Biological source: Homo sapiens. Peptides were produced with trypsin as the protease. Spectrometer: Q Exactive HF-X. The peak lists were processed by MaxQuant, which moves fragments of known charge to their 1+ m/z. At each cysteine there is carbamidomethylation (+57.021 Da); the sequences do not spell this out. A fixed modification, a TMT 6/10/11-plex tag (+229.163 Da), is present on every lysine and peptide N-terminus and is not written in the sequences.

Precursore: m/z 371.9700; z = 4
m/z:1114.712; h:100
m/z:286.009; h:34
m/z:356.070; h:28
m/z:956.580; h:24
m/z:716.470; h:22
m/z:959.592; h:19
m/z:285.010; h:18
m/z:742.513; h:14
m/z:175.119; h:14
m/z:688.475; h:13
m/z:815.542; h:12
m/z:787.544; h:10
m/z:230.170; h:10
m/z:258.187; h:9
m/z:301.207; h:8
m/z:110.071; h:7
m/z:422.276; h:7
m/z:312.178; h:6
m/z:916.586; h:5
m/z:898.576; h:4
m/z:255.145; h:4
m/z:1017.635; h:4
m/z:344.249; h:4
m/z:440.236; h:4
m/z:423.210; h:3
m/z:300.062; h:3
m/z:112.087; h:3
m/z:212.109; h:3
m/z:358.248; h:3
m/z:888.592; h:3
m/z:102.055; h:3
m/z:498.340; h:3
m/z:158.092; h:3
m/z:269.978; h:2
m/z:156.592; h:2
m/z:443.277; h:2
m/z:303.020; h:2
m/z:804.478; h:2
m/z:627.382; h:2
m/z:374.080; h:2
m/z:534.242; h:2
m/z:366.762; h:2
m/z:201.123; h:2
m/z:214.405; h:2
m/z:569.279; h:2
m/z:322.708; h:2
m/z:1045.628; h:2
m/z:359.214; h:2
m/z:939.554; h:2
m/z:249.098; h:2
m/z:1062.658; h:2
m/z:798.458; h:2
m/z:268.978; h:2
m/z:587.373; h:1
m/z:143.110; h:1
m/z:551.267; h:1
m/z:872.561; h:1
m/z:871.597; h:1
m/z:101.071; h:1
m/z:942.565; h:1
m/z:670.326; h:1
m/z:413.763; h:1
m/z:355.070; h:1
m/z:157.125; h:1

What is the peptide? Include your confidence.
  EKVTEQHR	99%

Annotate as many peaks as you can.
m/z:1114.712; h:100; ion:n/a
m/z:286.009; h:34; ion:n/a
m/z:356.070; h:28; ion:n/a
m/z:956.580; h:24; ion:n/a
m/z:716.470; h:22; ion:b_2
m/z:959.592; h:19; ion:n/a
m/z:285.010; h:18; ion:n/a
m/z:742.513; h:14; ion:n/a
m/z:175.119; h:14; ion:y_1
m/z:688.475; h:13; ion:a_2
m/z:815.542; h:12; ion:b_3
m/z:787.544; h:10; ion:a_3
m/z:230.170; h:10; ion:whole tag
m/z:258.187; h:9; ion:n/a
m/z:301.207; h:8; ion:n/a
m/z:110.071; h:7; ion:Imm-H
m/z:422.276; h:7; ion:n/a
m/z:312.178; h:6; ion:y_2
m/z:916.586; h:5; ion:b_4
m/z:898.576; h:4; ion:b_4-H2O
m/z:255.145; h:4; ion:n/a
m/z:1017.635; h:4; ion:a_5
m/z:344.249; h:4; ion:n/a
m/z:440.236; h:4; ion:y_3
m/z:423.210; h:3; ion:y_3-NH3
m/z:300.062; h:3; ion:n/a
m/z:112.087; h:3; ion:Imm-R-NH3
m/z:212.109; h:3; ion:y_3-NH3++
m/z:358.248; h:3; ion:n/a
m/z:888.592; h:3; ion:a_4
m/z:102.055; h:3; ion:Imm-E
m/z:498.340; h:3; ion:n/a
m/z:158.092; h:3; ion:y_1-NH3
m/z:269.978; h:2; ion:n/a
m/z:156.592; h:2; ion:y_2++
m/z:443.277; h:2; ion:n/a
m/z:303.020; h:2; ion:n/a
m/z:804.478; h:2; ion:n/a
m/z:627.382; h:2; ion:n/a
m/z:374.080; h:2; ion:n/a
m/z:534.242; h:2; ion:n/a
m/z:366.762; h:2; ion:n/a
m/z:201.123; h:2; ion:n/a
m/z:214.405; h:2; ion:n/a
m/z:569.279; h:2; ion:y_4
m/z:322.708; h:2; ion:n/a
m/z:1045.628; h:2; ion:b_5
m/z:359.214; h:2; ion:b_1
m/z:939.554; h:2; ion:n/a
m/z:249.098; h:2; ion:n/a
m/z:1062.658; h:2; ion:n/a
m/z:798.458; h:2; ion:n/a
m/z:268.978; h:2; ion:n/a
m/z:587.373; h:1; ion:n/a
m/z:143.110; h:1; ion:n/a
m/z:551.267; h:1; ion:y_4-H2O
m/z:872.561; h:1; ion:n/a
m/z:871.597; h:1; ion:n/a
m/z:101.071; h:1; ion:Imm-Q
m/z:942.565; h:1; ion:n/a
m/z:670.326; h:1; ion:y_5
m/z:413.763; h:1; ion:n/a
m/z:355.070; h:1; ion:n/a
m/z:157.125; h:1; ion:n/a